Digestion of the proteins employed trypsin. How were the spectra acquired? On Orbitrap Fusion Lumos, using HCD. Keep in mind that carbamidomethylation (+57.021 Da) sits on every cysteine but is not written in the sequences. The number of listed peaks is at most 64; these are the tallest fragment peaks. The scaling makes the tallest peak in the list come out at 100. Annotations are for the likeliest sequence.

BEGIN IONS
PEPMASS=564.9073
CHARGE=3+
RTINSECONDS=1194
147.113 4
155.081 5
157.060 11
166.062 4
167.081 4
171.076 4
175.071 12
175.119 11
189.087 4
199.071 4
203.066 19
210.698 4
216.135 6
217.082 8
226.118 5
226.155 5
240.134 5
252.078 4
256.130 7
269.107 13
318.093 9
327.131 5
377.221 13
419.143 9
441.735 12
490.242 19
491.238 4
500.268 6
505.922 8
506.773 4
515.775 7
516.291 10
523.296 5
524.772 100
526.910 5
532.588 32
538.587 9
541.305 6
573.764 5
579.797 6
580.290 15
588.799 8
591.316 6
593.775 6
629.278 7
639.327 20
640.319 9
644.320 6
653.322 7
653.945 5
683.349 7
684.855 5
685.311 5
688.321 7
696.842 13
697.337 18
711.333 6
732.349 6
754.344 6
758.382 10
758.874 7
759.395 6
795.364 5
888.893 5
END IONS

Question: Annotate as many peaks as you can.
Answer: 175.071 a2, 175.119 y1, 189.087 internal DT-28, 199.071 internal DT-18, 203.066 b2, 217.082 internal DT, 226.118 internal QP, 318.093 b3, 419.143 b4, 441.735 y7(2+), 500.268 y4, 524.772 y9-98(2+), 573.764 y9(2+), 588.799 y10-98(2+), 629.278 y10-17(2+), 639.327 y5-17, 688.321 y11(2+), 696.842 y12-98(2+), 697.337 y12-98(2+) 13C, 754.344 y13-98(2+)

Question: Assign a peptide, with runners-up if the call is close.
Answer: SDDTQPS[Phospho]PERPMPR
Certainty: almost certain, 99%
Also possible: none close